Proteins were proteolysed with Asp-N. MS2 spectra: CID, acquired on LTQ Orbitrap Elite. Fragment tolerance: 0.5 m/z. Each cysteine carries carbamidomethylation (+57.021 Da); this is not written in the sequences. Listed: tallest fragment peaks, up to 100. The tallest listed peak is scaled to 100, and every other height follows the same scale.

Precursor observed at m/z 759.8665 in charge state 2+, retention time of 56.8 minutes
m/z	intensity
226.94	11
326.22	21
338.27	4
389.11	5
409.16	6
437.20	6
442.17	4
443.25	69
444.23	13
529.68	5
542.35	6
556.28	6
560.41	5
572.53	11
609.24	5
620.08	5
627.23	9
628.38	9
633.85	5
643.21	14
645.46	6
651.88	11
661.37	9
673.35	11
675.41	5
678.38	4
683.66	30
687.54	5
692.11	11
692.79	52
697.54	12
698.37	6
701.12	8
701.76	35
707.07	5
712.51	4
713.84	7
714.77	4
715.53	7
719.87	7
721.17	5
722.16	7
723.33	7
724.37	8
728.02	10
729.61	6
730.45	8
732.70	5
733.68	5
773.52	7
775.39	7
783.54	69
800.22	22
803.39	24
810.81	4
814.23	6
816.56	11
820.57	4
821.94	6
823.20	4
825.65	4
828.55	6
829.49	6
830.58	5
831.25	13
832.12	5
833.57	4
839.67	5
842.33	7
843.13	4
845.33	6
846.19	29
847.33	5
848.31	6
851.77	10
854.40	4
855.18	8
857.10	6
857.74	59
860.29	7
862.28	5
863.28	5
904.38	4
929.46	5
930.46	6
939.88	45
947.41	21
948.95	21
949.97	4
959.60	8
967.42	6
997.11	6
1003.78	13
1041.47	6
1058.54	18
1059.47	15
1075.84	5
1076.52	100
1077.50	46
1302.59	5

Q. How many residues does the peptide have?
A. Residue count: 14.

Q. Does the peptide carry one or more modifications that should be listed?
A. Nope.

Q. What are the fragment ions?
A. 443.25 (y4); 673.35 (y6 +TE); 560.41 (b5); 661.37 (b6 +T); 775.39 (b7 +N); 947.41 (b9 +AT); 1076.52 (b10 +E); 542.35 (b5-H2O); 643.21 (b6-H2O); 929.46 (b9-H2O); 930.46 (b9-NH3); 1058.54 (b10-H2O); 651.88 (y12++ or b12++); 444.23 (y4 isotope); 1077.50 (b10 isotope)

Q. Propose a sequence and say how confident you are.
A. DTSKQTNATEPEVV (prob. 99%)

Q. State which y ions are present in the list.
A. y4 and y6.